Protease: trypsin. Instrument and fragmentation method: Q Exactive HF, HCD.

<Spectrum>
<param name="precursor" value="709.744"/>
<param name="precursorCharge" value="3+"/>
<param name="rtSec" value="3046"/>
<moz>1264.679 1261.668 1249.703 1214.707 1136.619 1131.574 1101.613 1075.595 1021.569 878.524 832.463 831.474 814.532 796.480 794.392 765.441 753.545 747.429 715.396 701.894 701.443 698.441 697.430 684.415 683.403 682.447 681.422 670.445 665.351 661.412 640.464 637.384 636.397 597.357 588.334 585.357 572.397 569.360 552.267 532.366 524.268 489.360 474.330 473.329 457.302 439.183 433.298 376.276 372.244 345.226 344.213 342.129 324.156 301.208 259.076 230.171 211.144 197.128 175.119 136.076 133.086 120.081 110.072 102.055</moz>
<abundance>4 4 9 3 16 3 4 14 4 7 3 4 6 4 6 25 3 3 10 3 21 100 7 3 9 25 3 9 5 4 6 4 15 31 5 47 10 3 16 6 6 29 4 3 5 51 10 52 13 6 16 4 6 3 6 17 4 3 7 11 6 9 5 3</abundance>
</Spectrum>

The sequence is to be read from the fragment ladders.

The neutral mass is 2126.210 Da for the 3+ precursor at m/z 709.744.

Here is the y series, read from the C-terminus and starting from water plus a proton (19.018):
y1 376.276: +357.258 = K(+229.16)
y2 489.360: +113.084 = L/I
y3 636.397: +147.037 = M(+15.99)
y4 765.441: +129.044 = E
y5 878.524: +113.083 = L/I
Between the last y ion and the whole peptide (MH+): 1248.69 = residues not identified by this step

b ions, from the N-terminus, starting at a proton (1.007):
b1 344.213: +343.206 = N with the terminal +229.16
b2 457.302: +113.089 = L/I
b3 585.357: +128.055 = Q
b4 698.441: +113.084 = L/I
b 1136.619: +438.178 = residues not identified by this step
b 1249.703: +113.084 = L/I

So far the sequence reads [+229.1629]-NLQL<438.178>LLEM[+15.9949]LK[+229.1629], with masses in place of the unread parts. Mass does not tell L from I, so L stands for either.

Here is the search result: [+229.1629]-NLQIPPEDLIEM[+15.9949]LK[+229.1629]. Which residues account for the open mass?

- PPED: calculated 438.175, observed 438.178
Total: 2126.206 Da calculated, 2126.210 Da from the precursor.

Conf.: very strong
Ions assigned:
376.276 y(1)+
489.360 y(2)+
636.397 y(3)+
765.441 y(4)+
878.524 y(5)+
715.396 y(10)++
344.213 b(1)+
457.302 b(2)+
585.357 b(3)+
698.441 b(4)+
1136.619 b(8)+
1249.703 b(9)+
572.397 y(3)-CH4SO+
701.443 y(4)-CH4SO+
747.429 y(4)-H2O+
681.422 b(4)-NH3+
670.445 a(4)+
211.144 int(IP)
324.156 int(PPE)
342.129 int(PED)
439.183 int(PPED)
552.267 int(PPEDL)
665.351 int(PPEDLI)
102.055 Imm-E
230.171 whole tag